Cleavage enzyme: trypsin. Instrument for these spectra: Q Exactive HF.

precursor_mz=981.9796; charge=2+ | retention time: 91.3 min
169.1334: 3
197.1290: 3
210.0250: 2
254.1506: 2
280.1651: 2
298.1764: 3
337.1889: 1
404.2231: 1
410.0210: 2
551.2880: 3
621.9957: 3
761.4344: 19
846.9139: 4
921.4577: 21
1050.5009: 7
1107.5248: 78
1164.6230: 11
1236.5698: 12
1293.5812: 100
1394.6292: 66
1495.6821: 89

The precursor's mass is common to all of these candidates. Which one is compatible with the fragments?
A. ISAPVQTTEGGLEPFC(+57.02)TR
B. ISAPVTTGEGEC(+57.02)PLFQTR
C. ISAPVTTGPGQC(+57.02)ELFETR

B.

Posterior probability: 0.99
Marked peaks: int(PV-CO) = 169.1334; int(PV) = 197.1290; b3-H2O = 254.1506; int(PVT-H2O) = 280.1651; int(PVT) = 298.1764; y3 = 404.2231; y4 = 551.2880; y6 = 761.4344; y7 = 921.4577; y8 = 1050.5009; y9 = 1107.5248; y10 = 1236.5698; y11 = 1293.5812; y12 = 1394.6292; y13 = 1495.6821